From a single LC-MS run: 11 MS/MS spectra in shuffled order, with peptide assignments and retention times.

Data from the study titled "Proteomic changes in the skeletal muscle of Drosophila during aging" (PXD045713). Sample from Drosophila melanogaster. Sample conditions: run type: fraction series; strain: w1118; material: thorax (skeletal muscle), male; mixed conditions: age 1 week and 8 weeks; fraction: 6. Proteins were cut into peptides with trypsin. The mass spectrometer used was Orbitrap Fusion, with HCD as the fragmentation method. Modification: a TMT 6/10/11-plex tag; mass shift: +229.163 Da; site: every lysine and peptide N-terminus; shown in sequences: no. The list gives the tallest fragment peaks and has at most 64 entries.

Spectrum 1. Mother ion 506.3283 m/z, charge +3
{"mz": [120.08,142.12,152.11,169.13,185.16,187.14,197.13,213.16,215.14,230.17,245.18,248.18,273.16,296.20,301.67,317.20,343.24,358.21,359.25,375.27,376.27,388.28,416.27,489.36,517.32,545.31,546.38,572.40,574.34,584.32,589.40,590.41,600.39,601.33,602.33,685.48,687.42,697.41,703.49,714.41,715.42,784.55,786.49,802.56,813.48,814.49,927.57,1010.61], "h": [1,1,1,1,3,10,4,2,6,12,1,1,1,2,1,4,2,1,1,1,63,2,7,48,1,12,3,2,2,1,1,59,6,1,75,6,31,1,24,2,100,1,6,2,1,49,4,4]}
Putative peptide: SVEGLVLTLK
Confidence: 0.99
Fragment matches:
mz,ion
185.16,int(LV-28)
187.14,int(LT-28)
197.13,int(LT-18)
213.16,int(LV)
215.14,int(LT)
230.17,intact tag
245.18,y2^2
317.20,b1
343.24,y4-18^2
359.25,y1-17
376.27,y1
388.28,a2
416.27,b2
489.36,y2
517.32,a3
545.31,b3
572.40,y3-18
574.34,a4
584.32,b4-18
590.41,y3
602.33,b4
685.48,y4-18
687.42,a5
697.41,b5-18
703.49,y4
715.42,b5
784.55,y5-18
786.49,a6
802.56,y5
814.49,b6
927.57,b7
1010.61,b8-18
tR = 109.4 min

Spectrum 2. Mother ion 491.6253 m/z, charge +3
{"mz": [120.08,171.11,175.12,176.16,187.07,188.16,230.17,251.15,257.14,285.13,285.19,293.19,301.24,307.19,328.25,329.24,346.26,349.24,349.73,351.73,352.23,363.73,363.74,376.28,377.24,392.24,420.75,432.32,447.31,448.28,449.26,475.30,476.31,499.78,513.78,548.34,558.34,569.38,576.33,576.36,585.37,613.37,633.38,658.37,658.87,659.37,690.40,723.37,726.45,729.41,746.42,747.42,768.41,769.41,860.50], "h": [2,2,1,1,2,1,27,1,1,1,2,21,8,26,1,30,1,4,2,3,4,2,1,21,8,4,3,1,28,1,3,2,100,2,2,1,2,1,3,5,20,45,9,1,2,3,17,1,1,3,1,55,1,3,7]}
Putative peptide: VFHLGGGEAK
Confidence: 0.99
Fragment matches:
mz,ion
120.08,imm. F
171.11,int(LG)
187.07,int(GE)
230.17,intact tag
251.15,int(HL)
257.14,int(FH-28)
285.13,int(FH)
301.24,a1
307.19,b3^2
329.24,b1
363.73,b4^2
376.28,y1
392.24,b5^2
420.75,b6^2
447.31,y2
449.26,b7^2
476.31,b2
513.78,b8^2
558.34,y3-18
576.36,y3
585.37,a3
613.37,b3
633.38,y4
690.40,y5
726.45,b4
729.41,y6-18
747.42,y6
860.50,y7
tR = 49.5 min

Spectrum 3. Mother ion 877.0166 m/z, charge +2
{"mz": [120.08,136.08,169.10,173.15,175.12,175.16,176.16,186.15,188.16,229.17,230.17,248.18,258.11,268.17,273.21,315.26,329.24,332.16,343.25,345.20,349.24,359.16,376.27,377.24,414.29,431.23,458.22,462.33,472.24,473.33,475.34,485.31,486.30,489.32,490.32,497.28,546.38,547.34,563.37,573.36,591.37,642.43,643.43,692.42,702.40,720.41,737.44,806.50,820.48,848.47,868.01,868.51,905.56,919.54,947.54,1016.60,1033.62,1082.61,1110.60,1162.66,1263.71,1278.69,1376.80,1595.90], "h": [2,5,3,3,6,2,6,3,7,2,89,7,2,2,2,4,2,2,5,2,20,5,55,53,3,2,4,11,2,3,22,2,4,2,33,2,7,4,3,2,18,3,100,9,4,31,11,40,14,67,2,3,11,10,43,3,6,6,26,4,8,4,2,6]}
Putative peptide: FITEQVYPAVK
Confidence: 0.99
Fragment matches:
mz,ion
120.08,imm. F
136.08,imm. Y
169.10,int(PA)
230.17,intact tag
258.11,int(EQ)
268.17,int(PAV)
332.16,int(YPA)
349.24,a1
359.16,int(TEQ)
376.27,y1
377.24,b1
431.23,int(VYPA)
458.22,int(TEQV)
462.33,a2
472.24,int(ITEQ)
475.34,y2
490.32,b2
546.38,y3
563.37,a3
573.36,b3-18
591.37,b3
643.43,y4
692.42,a4
702.40,b4-18
720.41,b4
806.50,y5
820.48,a5
848.47,b5
868.01,prec-18^2
868.51,prec-17^2
905.56,y6
919.54,a6
947.54,b6
1016.60,y7-17
1033.62,y7
1082.61,a7
1110.60,b7
1162.66,y8
1263.71,y9
1278.69,b9
1376.80,y10
tR = 88.3 min

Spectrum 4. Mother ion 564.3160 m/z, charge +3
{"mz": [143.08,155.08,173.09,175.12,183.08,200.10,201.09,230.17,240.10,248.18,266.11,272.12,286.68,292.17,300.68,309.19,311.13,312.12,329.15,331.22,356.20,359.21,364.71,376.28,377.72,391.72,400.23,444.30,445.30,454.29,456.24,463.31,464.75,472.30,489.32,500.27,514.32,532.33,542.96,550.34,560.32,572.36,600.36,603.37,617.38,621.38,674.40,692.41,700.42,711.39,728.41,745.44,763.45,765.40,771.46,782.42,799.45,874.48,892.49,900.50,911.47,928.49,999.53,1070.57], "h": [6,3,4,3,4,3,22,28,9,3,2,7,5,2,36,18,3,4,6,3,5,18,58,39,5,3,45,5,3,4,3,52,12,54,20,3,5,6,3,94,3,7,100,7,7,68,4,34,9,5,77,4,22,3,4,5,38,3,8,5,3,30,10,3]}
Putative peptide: ELQQAEAAASSK
Confidence: 0.99
Fragment matches:
mz,ion
143.08,int(AA)
173.09,int(AE-28)
183.08,int(AE-18)
200.10,int(QA)
201.09,int(AE)
230.17,intact tag
272.12,int(AEA)
311.13,int(QAE-18)
329.15,int(QAE)
331.22,a1
359.21,b1
376.28,y1
444.30,a2
445.30,y2-18
454.29,b2-18
463.31,y2
472.30,b2
532.33,y3-18
550.34,y3
572.36,a3
600.36,b3
603.37,y4-18
621.38,y4
674.40,y5-18
692.41,y5
700.42,a4
711.39,b4-17
728.41,b4
745.44,y6-18
763.45,y6
771.46,a5
782.42,b5-17
799.45,b5
874.48,y7-18
892.49,y7
900.50,a6
911.47,b6-17
928.49,b6
999.53,b7
1070.57,b8
tR = 40.4 min

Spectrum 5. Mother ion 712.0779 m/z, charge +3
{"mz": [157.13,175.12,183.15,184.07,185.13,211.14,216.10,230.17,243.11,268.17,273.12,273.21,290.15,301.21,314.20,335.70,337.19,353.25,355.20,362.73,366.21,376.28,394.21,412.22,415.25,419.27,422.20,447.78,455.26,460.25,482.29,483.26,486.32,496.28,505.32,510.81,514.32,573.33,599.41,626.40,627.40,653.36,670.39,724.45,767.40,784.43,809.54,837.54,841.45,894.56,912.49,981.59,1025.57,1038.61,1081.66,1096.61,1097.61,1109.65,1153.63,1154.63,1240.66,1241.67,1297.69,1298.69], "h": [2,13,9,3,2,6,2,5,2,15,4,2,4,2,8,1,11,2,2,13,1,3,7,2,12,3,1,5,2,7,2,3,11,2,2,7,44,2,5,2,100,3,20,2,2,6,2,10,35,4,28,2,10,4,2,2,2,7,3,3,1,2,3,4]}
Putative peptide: ANVLPLGSGALAGNPLGIDR
Confidence: 0.99
Fragment matches:
mz,ion
157.13,int(AL-28)
175.12,y1
183.15,int(LP-28)
185.13,int(AL)
211.14,int(LP)
216.10,int(SGA)
230.17,intact tag
243.11,int(AGN)
268.17,int(PLG)
273.12,y2-17
273.21,a1
290.15,y2
301.21,b1
335.70,y6^2
355.20,int(PLGS)
412.22,int(PLGSG)
415.25,b2
460.25,y4
483.26,int(PLGSGA)
486.32,a3
496.28,int(PLGID)
514.32,b3
573.33,y5
599.41,a4
627.40,b4
653.36,y6-17
670.39,y6
724.45,b5
767.40,y7-17
784.43,y7
809.54,a6
837.54,b6
841.45,y8
894.56,b7
912.49,y9
981.59,b8
1025.57,y10
1038.61,b9
1081.66,a10
1096.61,y11
1097.61,y11 iso1
1109.65,b10
1153.63,y12
1154.63,y12 iso1
1240.66,y13
1241.67,y13 iso1
1297.69,y14
1298.69,y14 iso1
tR = 111.2 min

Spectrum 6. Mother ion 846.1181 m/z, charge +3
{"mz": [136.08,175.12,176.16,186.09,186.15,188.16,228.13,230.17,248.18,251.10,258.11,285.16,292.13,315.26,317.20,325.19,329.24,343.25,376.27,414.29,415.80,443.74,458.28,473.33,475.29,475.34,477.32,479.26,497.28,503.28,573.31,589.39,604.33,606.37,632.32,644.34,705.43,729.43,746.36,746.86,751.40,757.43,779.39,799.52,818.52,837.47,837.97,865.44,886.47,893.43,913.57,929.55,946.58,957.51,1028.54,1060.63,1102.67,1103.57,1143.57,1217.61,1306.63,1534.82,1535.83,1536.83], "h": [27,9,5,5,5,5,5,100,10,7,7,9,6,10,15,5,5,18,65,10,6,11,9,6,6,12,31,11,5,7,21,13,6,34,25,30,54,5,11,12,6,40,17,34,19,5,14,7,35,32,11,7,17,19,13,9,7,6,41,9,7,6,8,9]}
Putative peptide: LDDAIEAADYQGVQIVETK
Confidence: 0.90
Fragment matches:
mz,ion
136.08,imm. Y
186.09,int(QG)
228.13,int(VQ)
230.17,intact tag
258.11,int(AAD)
285.16,int(QGV)
292.13,int(YQ)
315.26,a1
343.25,b1
376.27,y1
458.28,b2
477.32,y2
573.31,b3
606.37,y3
644.34,b4
705.43,y4
729.43,a5
757.43,b5
818.52,y5
886.47,b6
929.55,y6-17
946.58,y6
957.51,b7
1028.54,b8
1102.67,y8
1143.57,b9
1306.63,b10
tR = 103.6 min

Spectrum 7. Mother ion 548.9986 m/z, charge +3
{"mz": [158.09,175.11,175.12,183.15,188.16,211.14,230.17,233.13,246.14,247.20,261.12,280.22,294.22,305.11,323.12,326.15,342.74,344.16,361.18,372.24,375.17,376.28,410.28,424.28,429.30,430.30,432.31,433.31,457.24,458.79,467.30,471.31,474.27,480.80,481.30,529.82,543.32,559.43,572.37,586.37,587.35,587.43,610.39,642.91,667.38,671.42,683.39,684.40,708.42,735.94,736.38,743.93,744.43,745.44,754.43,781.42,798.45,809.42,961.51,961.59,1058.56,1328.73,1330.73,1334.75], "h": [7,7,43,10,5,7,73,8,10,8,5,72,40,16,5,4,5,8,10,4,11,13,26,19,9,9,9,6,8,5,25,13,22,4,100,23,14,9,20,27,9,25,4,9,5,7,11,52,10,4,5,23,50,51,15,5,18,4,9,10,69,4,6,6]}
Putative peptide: KPYNPILGER
Confidence: 0.99
Fragment matches:
mz,ion
158.09,y1-17
175.12,y1
183.15,int(PI-28)
211.14,int(PI)
230.17,intact tag
233.13,int(PY-28)
261.12,int(PY)
294.22,b1^2
342.74,b2^2
344.16,y3-17
361.18,y3
375.17,int(PYN)
424.28,b3^2
457.24,y4-17
474.27,y4
481.30,b4^2
529.82,b5^2
543.32,prec-17^3
559.43,a1
586.37,b6^2
587.35,y5
587.43,b1
642.91,b7^2
667.38,y6-17
671.42,b8^2
684.40,y6
735.94,b9^2
781.42,y7-17
798.45,y7
961.51,y8
961.59,b4
1058.56,y9
tR = 48.4 min

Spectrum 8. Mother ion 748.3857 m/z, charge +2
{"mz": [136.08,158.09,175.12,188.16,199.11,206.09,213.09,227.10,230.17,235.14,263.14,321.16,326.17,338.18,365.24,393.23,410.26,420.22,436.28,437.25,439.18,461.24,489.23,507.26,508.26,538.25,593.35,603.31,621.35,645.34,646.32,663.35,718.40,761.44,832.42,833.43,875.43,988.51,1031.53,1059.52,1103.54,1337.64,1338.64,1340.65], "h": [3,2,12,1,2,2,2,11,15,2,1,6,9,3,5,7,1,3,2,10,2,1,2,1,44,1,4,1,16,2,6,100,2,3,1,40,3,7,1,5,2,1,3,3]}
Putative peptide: YDLPDPEVYR
Confidence: 0.99
Fragment matches:
mz,ion
136.08,imm. Y
158.09,y1-17
175.12,y1
199.11,int(PE-28)
213.09,int(PD)
227.10,int(PE)
230.17,intact tag
235.14,int(VY-28)
263.14,int(VY)
321.16,y2-17
326.17,int(DLP)
338.18,y2
365.24,a1
393.23,b1
420.22,y3-17
437.25,y3
439.18,int(PDPE)
489.23,int(PEVY)
508.26,b2
538.25,int(PDPEV)
593.35,a3
621.35,b3
645.34,y5-18
646.32,y5-17
663.35,y5
718.40,b4
833.43,b5
875.43,y7
988.51,y8
1031.53,a7
1059.52,b7
1103.54,y9
tR = 63.9 min

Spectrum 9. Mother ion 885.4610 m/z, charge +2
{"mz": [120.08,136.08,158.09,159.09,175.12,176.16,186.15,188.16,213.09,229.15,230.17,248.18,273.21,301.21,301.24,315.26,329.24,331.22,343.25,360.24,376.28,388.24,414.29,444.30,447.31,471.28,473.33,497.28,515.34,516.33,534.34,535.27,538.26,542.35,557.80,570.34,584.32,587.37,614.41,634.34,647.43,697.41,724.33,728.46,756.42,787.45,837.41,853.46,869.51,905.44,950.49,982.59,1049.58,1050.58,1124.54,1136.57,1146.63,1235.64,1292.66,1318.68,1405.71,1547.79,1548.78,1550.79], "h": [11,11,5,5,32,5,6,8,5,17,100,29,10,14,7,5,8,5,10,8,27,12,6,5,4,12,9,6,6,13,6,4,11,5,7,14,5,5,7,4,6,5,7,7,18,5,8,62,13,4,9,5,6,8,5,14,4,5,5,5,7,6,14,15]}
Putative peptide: ASM(ox)VWIIGEYAER
Confidence: 0.99
Fragment matches:
mz,ion
136.08,imm. Y
158.09,y1-17
159.09,imm. W
175.12,y1
230.17,intact tag
273.21,a1
301.21,b1
360.24,a2
388.24,b2
471.28,b3-64
535.27,b3
538.26,y4
570.34,b4-64
634.34,b4
724.33,y6
756.42,b5-64
837.41,y7
853.46,prec-64^2
869.51,b6-64
950.49,y8
982.59,b7-64
1136.57,y9
1235.64,y10
1318.68,y11-64
1405.71,y12-64
tR = 90.2 min

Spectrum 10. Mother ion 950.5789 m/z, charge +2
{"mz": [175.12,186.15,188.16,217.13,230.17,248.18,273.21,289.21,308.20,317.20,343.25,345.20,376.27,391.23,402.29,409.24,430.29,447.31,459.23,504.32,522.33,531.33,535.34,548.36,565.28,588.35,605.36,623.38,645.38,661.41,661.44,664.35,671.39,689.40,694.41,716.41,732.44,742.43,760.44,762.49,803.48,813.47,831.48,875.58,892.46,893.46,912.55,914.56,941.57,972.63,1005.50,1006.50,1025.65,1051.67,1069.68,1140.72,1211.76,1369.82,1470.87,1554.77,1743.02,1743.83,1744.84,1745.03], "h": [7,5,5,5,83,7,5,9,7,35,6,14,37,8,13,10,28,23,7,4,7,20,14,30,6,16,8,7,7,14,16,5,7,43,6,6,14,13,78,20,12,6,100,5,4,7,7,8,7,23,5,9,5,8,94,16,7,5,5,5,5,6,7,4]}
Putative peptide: SITGTAAPPLTLTAK
Confidence: 0.99
Fragment matches:
mz,ion
230.17,intact tag
289.21,a1
308.20,int(PPL)
317.20,b1
376.27,y1
402.29,a2
409.24,int(PPLT)
430.29,b2
447.31,y2
522.33,int(PPLTL)
531.33,b3
535.34,y8^2
548.36,y3
588.35,b4
623.38,int(PPLTLT)
661.41,a5
661.44,y4
671.39,b5-18
689.40,b5
732.44,a6
742.43,b6-18
760.44,b6
762.49,y5
803.48,a7
813.47,b7-18
831.48,b7
875.58,y6
941.57,prec-18^2
972.63,y7
1051.67,y8-18
1069.68,y8
1140.72,y9
1211.76,y10
1369.82,y12
1470.87,y13
tR = 86.4 min

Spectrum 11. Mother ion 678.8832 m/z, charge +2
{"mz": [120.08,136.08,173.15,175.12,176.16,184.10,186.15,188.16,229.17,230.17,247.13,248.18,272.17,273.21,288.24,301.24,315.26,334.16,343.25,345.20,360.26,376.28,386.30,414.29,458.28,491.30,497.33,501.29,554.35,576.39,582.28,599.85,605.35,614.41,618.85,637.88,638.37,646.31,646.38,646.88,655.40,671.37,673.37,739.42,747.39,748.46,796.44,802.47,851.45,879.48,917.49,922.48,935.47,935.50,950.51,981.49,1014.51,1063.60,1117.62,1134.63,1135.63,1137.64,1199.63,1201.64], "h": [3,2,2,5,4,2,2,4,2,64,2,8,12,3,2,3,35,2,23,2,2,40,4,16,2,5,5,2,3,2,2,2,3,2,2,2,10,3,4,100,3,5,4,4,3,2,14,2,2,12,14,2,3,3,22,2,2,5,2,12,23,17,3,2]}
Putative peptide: IAM(ox)GTFDK
Confidence: 0.99
Fragment matches:
mz,ion
120.08,imm. F
230.17,intact tag
315.26,a1
343.25,b1
376.28,y1
386.30,a2
414.29,b2
491.30,y2
497.33,b3-64
554.35,b4-64
638.37,y3
646.88,prec-64^2
655.40,b5-64
739.42,y4
796.44,y5
802.47,b6-64
879.48,y6-64
917.49,b7-64
950.51,y7-64
981.49,b7
1014.51,y7
tR = 57.5 min